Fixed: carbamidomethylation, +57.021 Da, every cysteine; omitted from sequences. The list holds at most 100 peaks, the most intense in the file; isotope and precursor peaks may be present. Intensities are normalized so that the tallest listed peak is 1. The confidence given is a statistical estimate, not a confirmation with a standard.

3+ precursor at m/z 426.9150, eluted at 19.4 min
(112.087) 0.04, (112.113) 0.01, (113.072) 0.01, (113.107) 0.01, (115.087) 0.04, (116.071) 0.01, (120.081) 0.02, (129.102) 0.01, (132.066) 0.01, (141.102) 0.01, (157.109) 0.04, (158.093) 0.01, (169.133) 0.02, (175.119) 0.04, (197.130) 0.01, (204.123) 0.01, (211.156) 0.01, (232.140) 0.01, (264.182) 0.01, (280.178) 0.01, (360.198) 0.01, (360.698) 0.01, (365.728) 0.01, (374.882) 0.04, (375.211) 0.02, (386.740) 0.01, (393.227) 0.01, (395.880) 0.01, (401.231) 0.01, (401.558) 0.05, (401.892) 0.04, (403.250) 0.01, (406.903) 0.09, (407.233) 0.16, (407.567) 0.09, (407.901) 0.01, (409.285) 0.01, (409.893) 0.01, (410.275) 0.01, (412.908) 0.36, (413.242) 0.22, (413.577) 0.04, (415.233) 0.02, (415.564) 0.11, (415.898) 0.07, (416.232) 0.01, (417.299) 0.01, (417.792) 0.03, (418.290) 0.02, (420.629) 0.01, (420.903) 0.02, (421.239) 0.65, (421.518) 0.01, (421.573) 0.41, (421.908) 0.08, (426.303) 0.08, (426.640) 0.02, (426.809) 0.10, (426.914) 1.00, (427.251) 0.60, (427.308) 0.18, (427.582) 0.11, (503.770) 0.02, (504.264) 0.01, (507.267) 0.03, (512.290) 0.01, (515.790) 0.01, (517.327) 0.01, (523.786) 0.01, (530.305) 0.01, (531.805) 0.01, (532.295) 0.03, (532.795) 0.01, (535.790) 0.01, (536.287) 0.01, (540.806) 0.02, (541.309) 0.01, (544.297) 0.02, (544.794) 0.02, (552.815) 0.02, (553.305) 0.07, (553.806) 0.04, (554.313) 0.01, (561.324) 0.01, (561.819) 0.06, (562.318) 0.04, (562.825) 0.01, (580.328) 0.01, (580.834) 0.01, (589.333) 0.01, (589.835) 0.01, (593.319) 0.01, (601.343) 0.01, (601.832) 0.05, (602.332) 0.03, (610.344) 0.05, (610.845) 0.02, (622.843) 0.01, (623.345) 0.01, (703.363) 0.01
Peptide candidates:
1) RVFRGRFQGR	0.99
Mods: none
Formula: C56H91N23O12
Calculated mass: 1277.7218 Da
Share of listed intensity explained: 59%
Source protein: EKC/KEOPS complex subunit TP53RK (TP53RK, Q96S44)
Protein positions: 46-55
Fragment ions:
- y1, 175.119
- y2, 232.140
- y3, 360.198
- y4, 507.267
- y6(2+), 360.698
- y8(2+), 512.290
- y9(2+), 561.819
- y9(3+), 374.882
- b3, 403.250
- b4(2+), 280.178
- b6(2+), 386.740
- b9(2+), 552.815
- y1-18, 157.109
- y1-17, 158.093
- y6-17, 703.363
- y8-17(2+), 503.770
- y9-17(2+), 553.305
- b2-17(2+), 120.081
- b8-17(2+), 515.790
- b9-17(2+), 544.297
- parent-17(3+), 421.239
- parent(3+), 426.914
- imm(R-17), 112.087
- parent-17(3+) isotope, 421.573
- parent-17(3+) 2nd isotope, 421.908
- parent(3+) isotope, 427.251
- parent(3+) 2nd isotope, 427.582
- b9-17(2+) isotope, 544.794
- y9-17(2+) isotope, 553.806
- y9(2+) isotope, 562.318
- y9(2+) 2nd isotope, 562.825

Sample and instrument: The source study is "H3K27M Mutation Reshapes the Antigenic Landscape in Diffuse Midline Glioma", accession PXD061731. The analysed material came from Homo sapiens. Recorded for this sample: strain: BT245; material: cells; genotype: H3K27M knockout (mutant H3F3A allele disrupted); health: diffuse midline glioma, H3K27-altered; treatment: untreated; medium: tumour stem medium; extract: HLA class I immunoprecipitation (W6/32). There was no protease digestion in this experiment. The measurements used Orbitrap Exploris 480 as the mass spectrometer and HCD for fragmentation.